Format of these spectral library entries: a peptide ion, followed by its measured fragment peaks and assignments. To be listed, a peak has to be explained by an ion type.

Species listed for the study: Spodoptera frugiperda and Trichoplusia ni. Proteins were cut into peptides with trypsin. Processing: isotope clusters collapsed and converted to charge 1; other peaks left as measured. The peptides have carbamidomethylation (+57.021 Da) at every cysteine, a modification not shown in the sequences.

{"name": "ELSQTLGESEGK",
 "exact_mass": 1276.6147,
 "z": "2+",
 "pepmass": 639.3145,
 "mass_to_charge": [129.102, 130.087, 147.113, 186.124, 187.072, 189.087, 198.087, 199.072, 204.134, 215.139, 216.098, 217.083, 225.123, 243.134, 299.137, 312.156, 315.167, 317.146, 333.179, 420.208, 541.263, 549.252, 588.260, 606.273, 719.357, 820.405, 930.453, 931.437, 1035.497],
 "intensity": [26, 9, 16, 13, 7, 6, 10, 8, 41, 100, 28, 8, 17, 18, 17, 14, 13, 10, 13, 43, 8, 9, 7, 77, 43, 49, 9, 15, 28],
 "ion": ["y1-18", "y1-17", "y1", "y2-18", "int GE", "int ES-28", "int SQ-18", "int ES-18", "y2", "a2", "int SQ", "int ES", "b2-18", "b2", "int SQT-18", "b3-18", "y3-18", "int SQT", "y3", "y4", "b5-18", "y5", "y6-18", "y6", "y7", "y8", "y9-18", "y9-17", "y10"]}
Est. probability: 99%

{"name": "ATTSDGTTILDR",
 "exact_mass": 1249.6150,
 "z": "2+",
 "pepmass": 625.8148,
 "mass_to_charge": [145.097, 155.081, 158.092, 159.076, 161.092, 171.076, 173.092, 175.119, 185.092, 189.087, 203.102, 256.130, 286.104, 290.146, 304.114, 386.204, 403.230, 516.314, 617.361, 718.410, 775.430, 872.444, 890.457, 959.477, 977.489, 1060.527, 1078.538],
 "intensity": [46, 29, 7, 11, 24, 27, 39, 100, 16, 17, 8, 33, 18, 17, 7, 7, 30, 21, 38, 19, 96, 10, 61, 14, 66, 11, 40],
 "ion": ["a2", "b2-18", "y1-17", "int GT", "int TS-28", "int TS-18", "b2", "y1", "int TT-18", "int TS", "int TT", "b3-18", "int TSD-18", "y2", "int TSD", "y3-17", "y3", "y4", "y5", "y6", "y7", "y8-18", "y8", "y9-18", "y9", "y10-18", "y10"]}
Est. probability: 99%

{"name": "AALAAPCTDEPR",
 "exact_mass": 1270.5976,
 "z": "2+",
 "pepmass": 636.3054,
 "mass_to_charge": [115.087, 143.081, 157.133, 169.097, 175.119, 185.128, 256.165, 272.172, 299.207, 327.202, 353.218, 401.214, 437.689, 474.163, 603.208, 617.288, 777.318, 874.371, 945.408, 1016.441],
 "intensity": [9, 15, 6, 10, 8, 17, 59, 53, 12, 26, 10, 16, 22, 4, 6, 8, 11, 100, 32, 23],
 "ion": ["a2", "b2", "int AL-28", "int AP", "y1", "int AL", "b3", "y2", "a4", "b4", "int LAAP", "y3", "y7^2", "int PCTD", "int PCTDE", "y5", "y6", "y7", "y8", "y9"]}
Est. probability: 99%

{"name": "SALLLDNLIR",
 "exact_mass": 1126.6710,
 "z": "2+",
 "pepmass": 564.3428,
 "mass_to_charge": [131.081, 159.076, 175.119, 272.160, 288.202, 343.161, 515.329, 630.357, 743.439, 856.525, 969.607],
 "intensity": [32, 48, 47, 65, 11, 13, 54, 56, 100, 67, 18],
 "ion": ["a2", "b2", "y1", "b3", "y2", "int LDN", "y4", "y5", "y6", "y7", "y8"]}
Est. probability: 99%